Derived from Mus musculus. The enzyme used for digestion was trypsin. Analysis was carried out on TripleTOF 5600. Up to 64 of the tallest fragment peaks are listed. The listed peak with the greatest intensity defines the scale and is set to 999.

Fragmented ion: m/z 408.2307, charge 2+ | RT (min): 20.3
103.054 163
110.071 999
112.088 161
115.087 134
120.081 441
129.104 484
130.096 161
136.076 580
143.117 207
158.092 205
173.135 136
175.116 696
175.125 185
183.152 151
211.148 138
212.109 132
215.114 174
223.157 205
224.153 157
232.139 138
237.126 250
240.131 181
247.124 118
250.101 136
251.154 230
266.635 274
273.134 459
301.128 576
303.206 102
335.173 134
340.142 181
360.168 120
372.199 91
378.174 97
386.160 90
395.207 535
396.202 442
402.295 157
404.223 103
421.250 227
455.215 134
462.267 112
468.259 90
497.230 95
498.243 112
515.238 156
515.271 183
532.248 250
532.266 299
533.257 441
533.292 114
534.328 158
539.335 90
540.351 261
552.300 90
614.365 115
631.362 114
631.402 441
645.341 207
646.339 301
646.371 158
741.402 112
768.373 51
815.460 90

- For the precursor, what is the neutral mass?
  Neutral mass: 814.447 Da; formula: (m/z − 1.00728) × 2.

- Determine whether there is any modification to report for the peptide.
  No, there is none to report.

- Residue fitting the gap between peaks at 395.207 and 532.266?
  The spacing comes out at 137.059. That corresponds to histidine (H), residue mass 137.059.

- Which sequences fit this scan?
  {"GLIHYGR": 0.98}

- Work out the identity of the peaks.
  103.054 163 ?
110.071 999 immonium H
112.088 161 immonium R-NH3
115.087 134 ?
120.081 441 ?
129.104 484 ?
130.096 161 ?
136.076 580 immonium Y
143.117 207 a2
158.092 205 y1-NH3
173.135 136 ?
175.116 696 y1
175.125 185 ?
183.152 151 ?
211.148 138 ?
212.109 132 ?
215.114 174 y2-NH3
223.157 205 ?
224.153 157 ?
232.139 138 y2
237.126 250 ?
240.131 181 ?
247.124 118 ?
250.101 136 ?
251.154 230 ?
266.635 274 y4(2+)
273.134 459 ?
301.128 576 ?
303.206 102 ?
335.173 134 ?
340.142 181 ?
360.168 120 ?
372.199 91 ?
378.174 97 y3-NH3
386.160 90 ?
395.207 535 y3
396.202 442 ?
402.295 157 ?
404.223 103 ?
421.250 227 b4
455.215 134 ?
462.267 112 ?
468.259 90 ?
497.230 95 ?
498.243 112 ?
515.238 156 y4-NH3
515.271 183 ?
532.248 250 ?
532.266 299 y4
533.257 441 ?
533.292 114 ?
534.328 158 ?
539.335 90 ?
540.351 261 ?
552.300 90 ?
614.365 115 ?
631.362 114 ?
631.402 441 ?
645.341 207 y5
646.339 301 ?
646.371 158 ?
741.402 112 y6-NH3
768.373 51 ?
815.460 90 ?